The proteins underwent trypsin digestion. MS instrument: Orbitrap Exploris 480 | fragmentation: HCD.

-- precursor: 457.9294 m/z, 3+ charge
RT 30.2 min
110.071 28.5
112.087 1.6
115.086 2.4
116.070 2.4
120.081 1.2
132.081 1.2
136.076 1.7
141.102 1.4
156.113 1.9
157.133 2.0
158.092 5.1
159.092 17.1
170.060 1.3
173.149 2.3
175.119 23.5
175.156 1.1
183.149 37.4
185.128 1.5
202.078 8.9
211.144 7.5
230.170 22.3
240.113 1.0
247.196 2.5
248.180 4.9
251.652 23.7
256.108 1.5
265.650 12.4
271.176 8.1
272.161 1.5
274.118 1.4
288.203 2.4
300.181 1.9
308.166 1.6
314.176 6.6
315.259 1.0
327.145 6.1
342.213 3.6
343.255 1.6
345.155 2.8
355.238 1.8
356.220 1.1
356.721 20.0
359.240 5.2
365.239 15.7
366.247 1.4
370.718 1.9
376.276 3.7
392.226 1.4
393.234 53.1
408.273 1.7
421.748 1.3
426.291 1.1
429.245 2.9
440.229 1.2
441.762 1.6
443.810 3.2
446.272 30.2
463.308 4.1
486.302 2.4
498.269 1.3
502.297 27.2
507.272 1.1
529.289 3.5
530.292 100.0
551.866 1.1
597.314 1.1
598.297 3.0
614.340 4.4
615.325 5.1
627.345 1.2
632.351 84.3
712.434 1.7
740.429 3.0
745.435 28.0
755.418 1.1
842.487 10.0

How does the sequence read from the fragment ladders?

The precursor m/z of 457.9294 at charge 3+ translates to a neutral mass of 1370.766 Da.

The y ions, taken from the C-terminus, build up from water plus a proton (19.018):
y1 175.119: +156.101 = R
y2 288.203: +113.084 = L/I
y3 359.240: +71.037 = A
y4 446.272: +87.032 = S
y5 632.351: +186.079 = W
y6 745.435: +113.084 = L/I
y7 842.487: +97.052 = P
End of the y ladder to MH+: 529.29 = a gap that may be H + Y, or N + W, after taking off the terminal +229.16 (this step gives no order)

Beginning at a proton (1.007), read the b ions from the N-terminus:
b1 393.234: +392.227 = Y with the terminal +229.16
b2 530.292: +137.058 = H
b3 627.345: +97.053 = P
b4 740.429: +113.084 = L/I

matched_peptide = (tmt)-YHPLWSALR; calculated_mass = 1370.766 Da. The mass differences alone cannot distinguish L from I.

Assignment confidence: 99%
Annotation: 110.071: Imm-H, 112.087: Imm-R-NH3, 136.076: Imm-Y, 157.133: int. AL-CO, 158.092: y1-NH3, 159.092: Imm-W, 175.119: y1, 183.149: int. PL-CO, 185.128: int. AL, 211.144: int. PL, 230.170: intact tag, 256.108: int. WS-H2O, 265.650: b2²⁺, 271.176: y2-NH3, 272.161: int. SAL, 274.118: int. WS, 288.203: y2, 308.166: y5-NH3²⁺, 314.176: b3²⁺, 327.145: int. WSA-H2O, 342.213: y3-NH3, 345.155: int. WSA, 359.240: y3, 365.239: a1, 370.718: b4²⁺, 393.234: b1, 421.748: y7²⁺, 429.245: y4-NH3, 446.272: y4, 498.269: b6-H2O²⁺, 502.297: a2, 507.272: b6²⁺, 530.292: b2, 614.340: y5-H2O, 615.325: y5-NH3, 627.345: b3, 632.351: y5, 712.434: a4, 740.429: b4, 745.435: y6, 842.487: y7